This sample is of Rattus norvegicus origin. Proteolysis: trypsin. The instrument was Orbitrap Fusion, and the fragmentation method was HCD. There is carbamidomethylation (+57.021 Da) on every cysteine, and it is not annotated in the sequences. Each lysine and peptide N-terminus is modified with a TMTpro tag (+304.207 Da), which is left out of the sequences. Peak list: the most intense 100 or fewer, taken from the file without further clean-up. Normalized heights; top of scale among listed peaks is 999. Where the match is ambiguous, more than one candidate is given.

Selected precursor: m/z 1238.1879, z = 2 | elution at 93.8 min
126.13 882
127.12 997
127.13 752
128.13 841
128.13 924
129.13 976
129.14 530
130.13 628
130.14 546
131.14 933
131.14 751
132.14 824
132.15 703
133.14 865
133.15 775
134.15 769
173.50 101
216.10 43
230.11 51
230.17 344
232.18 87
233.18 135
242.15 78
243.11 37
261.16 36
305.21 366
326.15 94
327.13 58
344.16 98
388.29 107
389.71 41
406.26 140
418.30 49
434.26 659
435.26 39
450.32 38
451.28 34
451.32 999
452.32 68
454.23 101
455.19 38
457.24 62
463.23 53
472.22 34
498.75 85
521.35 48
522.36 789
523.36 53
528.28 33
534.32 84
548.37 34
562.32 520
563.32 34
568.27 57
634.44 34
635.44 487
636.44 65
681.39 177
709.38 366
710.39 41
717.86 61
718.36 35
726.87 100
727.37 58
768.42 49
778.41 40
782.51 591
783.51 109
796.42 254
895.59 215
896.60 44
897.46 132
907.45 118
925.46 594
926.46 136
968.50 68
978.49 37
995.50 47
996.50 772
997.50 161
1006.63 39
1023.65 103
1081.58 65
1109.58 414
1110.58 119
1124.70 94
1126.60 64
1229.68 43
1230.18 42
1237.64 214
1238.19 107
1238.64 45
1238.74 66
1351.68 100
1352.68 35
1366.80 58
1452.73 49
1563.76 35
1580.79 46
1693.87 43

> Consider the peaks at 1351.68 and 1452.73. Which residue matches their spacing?
The spacing of 101.05 matches threonine (T), whose residue mass is 101.05.

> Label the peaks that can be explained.
- y1, 451.32
- y2, 522.36
- y3, 635.44
- y4, 782.51
- y5, 895.59
- y6, 1023.65
- y7, 1124.70
- y9, 1366.80
- b1, 434.26
- b2, 562.32
- b3, 709.38
- b4, 796.42
- b5, 925.46
- b6, 996.50
- b7, 1109.58
- b9, 1351.68
- b10, 1452.73
- b11, 1580.79
- b12, 1693.87
- y6-NH3, 1006.63
- b4-H2O, 778.41
- b5-H2O, 907.45
- b6-H2O, 978.49
- b11-NH3, 1563.76
- a1, 406.26
- a2, 534.32
- a3, 681.39
- a4, 768.42
- a5, 897.46
- a6, 968.50
- a7, 1081.58
- parent-NH3++, 1229.68
- parent++, 1238.19
- NT internal, 216.10
- TQ internal, 230.11
- LQ internal, 242.15
- QN internal, 243.11
- IF internal, 261.16
- QNT-H2O internal, 326.15
- QNT internal, 344.16
- LQNT internal, 457.24
- QNTQ internal, 472.22
- whole tag, 305.21
- reporter, 126.13
- reporter, 127.12
- reporter, 127.13
- reporter, 128.13
- reporter, 128.13
- reporter, 129.13
- reporter, 129.14
- reporter, 130.13
- reporter, 130.14
- reporter, 131.14
- reporter, 131.14
- reporter, 132.14
- reporter, 132.15
- reporter, 133.14
- reporter, 133.15
- reporter, 134.15
- b1 isotope, 435.26
- y1 isotope, 452.32
- y2 isotope, 523.36
- b2 isotope, 563.32
- y3 isotope, 636.44
- b3 isotope, 710.39
- y4 isotope, 783.51
- y5 isotope, 896.60
- b5 isotope, 926.46
- b6 isotope, 997.50
- b7 isotope, 1110.58
- parent-NH3++ isotope, 1230.18
- b9 isotope, 1352.68

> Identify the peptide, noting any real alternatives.
EQFSEALQNTQIFLAK
Assignment confidence: 99%

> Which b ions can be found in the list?
b1, b2, b3, b4, b5, b6, b7, b9, b10, b11 and b12.

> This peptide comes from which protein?
Dystonin (Dst, A0A8I5ZQD4), residues 1663 to 1678.